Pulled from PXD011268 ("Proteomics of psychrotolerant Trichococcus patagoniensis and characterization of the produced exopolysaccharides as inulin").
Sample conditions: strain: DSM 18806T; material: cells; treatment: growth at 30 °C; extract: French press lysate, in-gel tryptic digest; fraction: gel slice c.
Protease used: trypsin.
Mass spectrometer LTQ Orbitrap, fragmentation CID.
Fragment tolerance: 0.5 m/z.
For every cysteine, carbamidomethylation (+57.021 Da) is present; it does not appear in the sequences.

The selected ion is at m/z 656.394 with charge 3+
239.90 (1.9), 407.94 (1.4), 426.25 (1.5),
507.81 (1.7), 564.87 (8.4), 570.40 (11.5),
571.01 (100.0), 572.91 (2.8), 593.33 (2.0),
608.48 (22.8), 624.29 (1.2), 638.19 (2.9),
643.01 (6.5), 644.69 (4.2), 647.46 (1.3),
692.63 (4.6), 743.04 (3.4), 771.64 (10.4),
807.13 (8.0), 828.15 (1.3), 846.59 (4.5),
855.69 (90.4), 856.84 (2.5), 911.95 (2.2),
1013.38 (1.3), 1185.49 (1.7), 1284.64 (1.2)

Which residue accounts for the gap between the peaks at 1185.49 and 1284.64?
Between the peaks lies a gap of 99.15, matching valine (V), for which the residue mass is 99.07.

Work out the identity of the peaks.
564.87 = y(10)²⁺, 1185.49 = y(11), 593.33 = y(11)²⁺, 1284.64 = y(12), 643.01 = y(12)²⁺, 692.63 = y(13)²⁺, 743.04 = y(14)²⁺, 771.64 = y(15)²⁺, 807.13 = y(16)²⁺, 855.69 = y(17)²⁺, 571.01 = y(17)³⁺, 911.95 = y(18)²⁺, 608.48 = y(18)³⁺, 570.40 = b(13)²⁺

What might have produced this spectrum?
GSLPAGTVVGDGKIKLSLVR (99%)

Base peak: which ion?
It is y(17)³⁺ at m/z 571.01: the last 17 residues (PAGTVVGDGKIKLSLVR), charge 3+.

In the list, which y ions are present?
y10, y11, y12, y13, y14, y15, y16, y17 and y18.

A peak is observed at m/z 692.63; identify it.
At m/z 692.63: y(13)²⁺, corresponding to the last 13 residues (VVGDGKIKLSLVR), charge 2+.